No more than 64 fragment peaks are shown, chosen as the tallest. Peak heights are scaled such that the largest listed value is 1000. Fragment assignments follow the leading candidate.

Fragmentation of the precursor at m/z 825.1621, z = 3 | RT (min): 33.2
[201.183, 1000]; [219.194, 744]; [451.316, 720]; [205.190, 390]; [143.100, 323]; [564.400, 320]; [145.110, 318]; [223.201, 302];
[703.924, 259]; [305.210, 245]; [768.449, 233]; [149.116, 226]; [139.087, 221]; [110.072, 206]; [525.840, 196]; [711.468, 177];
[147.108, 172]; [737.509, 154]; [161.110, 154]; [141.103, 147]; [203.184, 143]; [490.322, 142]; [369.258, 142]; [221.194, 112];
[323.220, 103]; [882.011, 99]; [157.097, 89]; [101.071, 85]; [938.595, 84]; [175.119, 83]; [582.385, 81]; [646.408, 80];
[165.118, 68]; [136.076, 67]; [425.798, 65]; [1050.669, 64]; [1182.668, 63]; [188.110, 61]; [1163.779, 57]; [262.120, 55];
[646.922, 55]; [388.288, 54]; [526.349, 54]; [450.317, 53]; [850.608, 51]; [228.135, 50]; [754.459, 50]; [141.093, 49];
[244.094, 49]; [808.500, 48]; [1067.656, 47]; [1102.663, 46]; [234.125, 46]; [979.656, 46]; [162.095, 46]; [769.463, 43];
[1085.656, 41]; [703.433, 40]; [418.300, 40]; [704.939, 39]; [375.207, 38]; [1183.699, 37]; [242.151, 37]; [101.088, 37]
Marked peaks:
451.316 y1 +K[+304.2054]
564.400 y2 +L
711.468 y3 +F
938.595 y5 +IN
1067.656 y6 +E
1182.668 y7 +D
737.509 b1 +[+304.2054]-K[+304.2054]
369.258 b1(2+)
850.608 b2 +I
425.798 b2(2+)
979.656 b3 +E
490.322 b3(2+)
1050.669 b4 +A
525.840 b4(2+)
1163.779 b5 +L
582.385 b5(2+)
646.408 b6(2+) +Q
703.924 b7(2+) +D
768.449 b8(2+) +E
882.011 b10(2+) +IN
808.500 y4-NH3
101.071 Q immonium
305.210 whole tag
Likeliest peptide: [+304.2054]-K[+304.2054]IEALQDEINFLK[+304.2054] (confidence 99%)
Modified residues: an iTRAQ 8-plex tag on the N-terminus, an iTRAQ 8-plex tag on K1 and an iTRAQ 8-plex tag on K13
Matched intensity: 37%
Backbone bonds with an ion: 11 of 12
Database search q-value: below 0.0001
Stretches of unproven order: I9-N10

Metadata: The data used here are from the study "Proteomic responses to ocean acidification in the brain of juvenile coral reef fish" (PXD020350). Organism: Acanthochromis polyacanthus. Recorded for this sample: material: whole brain; time: juvenile, 5 weeks old; extract: protein, tryptic peptides, SCX fractionated; mixed channels: control and elevated CO2 (short-term, long-term, inter-generational) for sensitive and tolerant parental phenotypes. The protein sample was treated with trypsin for digestion. Which instrument? Q Exactive HF.